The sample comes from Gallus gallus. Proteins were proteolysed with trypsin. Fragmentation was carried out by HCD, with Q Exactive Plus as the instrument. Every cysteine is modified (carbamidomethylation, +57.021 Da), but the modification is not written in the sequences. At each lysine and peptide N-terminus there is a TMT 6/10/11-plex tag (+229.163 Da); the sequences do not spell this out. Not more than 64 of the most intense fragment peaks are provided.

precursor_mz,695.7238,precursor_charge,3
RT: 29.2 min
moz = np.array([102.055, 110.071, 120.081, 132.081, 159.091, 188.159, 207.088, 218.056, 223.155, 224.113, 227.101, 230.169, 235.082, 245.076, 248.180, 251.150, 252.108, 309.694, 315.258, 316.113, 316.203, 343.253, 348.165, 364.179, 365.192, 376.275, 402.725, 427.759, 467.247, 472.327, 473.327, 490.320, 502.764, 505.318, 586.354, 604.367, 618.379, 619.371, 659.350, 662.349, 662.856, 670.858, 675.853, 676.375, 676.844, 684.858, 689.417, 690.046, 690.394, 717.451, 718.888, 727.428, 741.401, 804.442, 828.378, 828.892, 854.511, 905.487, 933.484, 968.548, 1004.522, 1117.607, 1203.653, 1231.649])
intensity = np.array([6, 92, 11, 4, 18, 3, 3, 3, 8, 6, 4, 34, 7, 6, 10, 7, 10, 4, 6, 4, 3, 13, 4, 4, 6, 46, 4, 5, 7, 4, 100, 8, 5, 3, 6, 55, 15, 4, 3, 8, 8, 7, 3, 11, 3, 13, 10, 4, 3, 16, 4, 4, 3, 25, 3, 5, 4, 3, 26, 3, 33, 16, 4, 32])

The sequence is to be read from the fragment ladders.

For the precursor at m/z 695.7238 in charge state 3+, the neutral mass is 2084.150 Da.

We read the y series from the C-terminus, starting from water plus a proton (19.018):
y1 376.275: +357.257 = K(+229.16)
y2 473.327: +97.052 = P
y3 604.367: +131.040 = M
y4 717.451: +113.084 = L/I
y5 854.511: +137.060 = H
y6 968.548: +114.037 = N
Difference between MH+ and the last y ion: 1116.61 = a gap of unknown composition

The b-ion series, read from the N-terminus, with a start of 1.007 (one proton):
b1 343.253: +342.246 = L/I with the terminal +229.16
b2 490.320: +147.067 = F
b3 618.379: +128.059 = Q
b4 689.417: +71.038 = A
b5 804.442: +115.025 = D
b6 933.484: +129.042 = E
b7 1004.522: +71.038 = A
b8 1117.607: +113.085 = L/I
b9 1231.649: +114.042 = N

Assigned peptide IFQADEALNHIMPK, theoretical mass 2084.149 Da. Note that the steps do not separate L from I.

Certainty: 99%
Peak identities: 102.055 (imm E); 110.071 (imm H); 120.081 (imm F); 223.155 (HI-CO internal); 224.113 (NH-CO internal); 230.169 (cleaved tag); 245.076 (DE internal); 251.150 (HI internal); 252.108 (NH internal); 315.258 (a1); 316.113 (ADE internal); 343.253 (b1); 365.192 (LNH internal); 376.275 (y1); 427.759 (y5^2+); 473.327 (y2); 490.320 (b2); 586.354 (y3-H2O); 604.367 (y3); 618.379 (b3); 675.853 (b10-H2O^2+); 684.858 (b10^2+); 689.417 (b4); 690.046 (precursor-NH3^3+); 717.451 (y4); 741.401 (b11^2+); 804.442 (b5); 854.511 (y5); 905.487 (a6); 933.484 (b6); 968.548 (y6); 1004.522 (b7); 1117.607 (b8); 1203.653 (a9); 1231.649 (b9)